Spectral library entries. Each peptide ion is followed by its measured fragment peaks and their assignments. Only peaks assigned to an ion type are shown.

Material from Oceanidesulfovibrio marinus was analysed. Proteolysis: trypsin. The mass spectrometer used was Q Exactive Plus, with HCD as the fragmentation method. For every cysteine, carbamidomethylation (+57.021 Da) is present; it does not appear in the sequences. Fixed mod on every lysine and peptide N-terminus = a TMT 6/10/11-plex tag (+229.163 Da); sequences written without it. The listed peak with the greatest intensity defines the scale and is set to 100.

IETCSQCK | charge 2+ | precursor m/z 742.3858
1) 101.071 (10) immonium Q
2) 230.170 (100) cleaved tag
3) 315.259 (27) a1
4) 343.254 (40) b1
5) 376.275 (46) y1
6) 472.296 (32) b2
7) 536.306 (15) y2
8) 573.344 (9) b3
9) 733.377 (21) b4
10) 733.877 (26) parent-NH3++
11) 751.399 (12) y4
12) 911.425 (9) y5
13) 1012.477 (18) y6
14) 1141.516 (22) y7
Conf.: 99%

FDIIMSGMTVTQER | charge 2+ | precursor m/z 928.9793
1) 175.119 (62) y1
2) 230.170 (100) cleaved tag
3) 304.161 (71) y2
4) 377.238 (19) b1
5) 492.265 (78) b2
6) 605.349 (28) b3
7) 718.434 (29) b4
8) 849.474 (14) b5
9) 919.966 (14) parent-H2O++
10) 1008.478 (16) y9
11) 1139.515 (23) y10
12) 1252.601 (17) y11
13) 1365.685 (19) y12
14) 1480.707 (11) y13
Conf.: 99%

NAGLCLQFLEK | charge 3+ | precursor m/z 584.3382
1) 101.071 (11) immonium Q
2) 120.081 (49) immonium F
3) 133.043 (40) immonium C(cam)
4) 230.170 (52) cleaved tag
5) 242.149 (17) internal AGL
6) 376.275 (69) y1
7) 402.181 (7) internal CLQ
8) 472.271 (24) b3
9) 487.306 (10) y2-H2O
10) 505.318 (100) y2
11) 618.401 (59) y3
12) 717.389 (11) a5
13) 745.385 (60) b5
14) 747.461 (11) y4-H2O
15) 765.470 (46) y4
16) 858.469 (18) b6
17) 876.502 (9) y5-NH3
18) 893.533 (7) y5
19) 986.530 (21) b7
Conf.: 99%

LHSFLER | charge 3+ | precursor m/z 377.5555
1) 110.071 (100) immonium H
2) 112.087 (5) immonium R-NH3
3) 120.081 (38) immonium F
4) 158.092 (6) y1-NH3
5) 175.119 (52) y1
6) 207.112 (32) internal SF-CO
7) 215.139 (4) internal LE-CO
8) 230.170 (31) cleaved tag
9) 233.165 (4) internal FL-CO
10) 235.107 (9) internal SF
11) 240.660 (49) b2++
12) 243.134 (6) internal LE
13) 261.159 (2) internal FL
14) 275.170 (14) b3-H2O++
15) 284.176 (19) b3++
16) 286.151 (2) y2-H2O
17) 287.134 (7) y2-NH3
18) 304.161 (23) y2
19) 315.259 (22) a1
20) 343.254 (74) b1
21) 348.704 (9) b4-H2O++
22) 357.710 (3) b4++
23) 371.551 (55) parent-H2O+++
24) 385.699 (5) y6-H2O++
25) 394.705 (2) y6++
26) 400.217 (5) y3-NH3
27) 417.245 (64) y3
28) 452.317 (9) a2
29) 480.312 (27) b2
30) 539.351 (2) a3
31) 547.288 (3) y4-NH3
32) 549.334 (5) b3-H2O
33) 564.313 (33) y4
34) 567.345 (7) b3
35) 633.335 (6) y5-H2O
36) 651.345 (33) y5
Conf.: 99%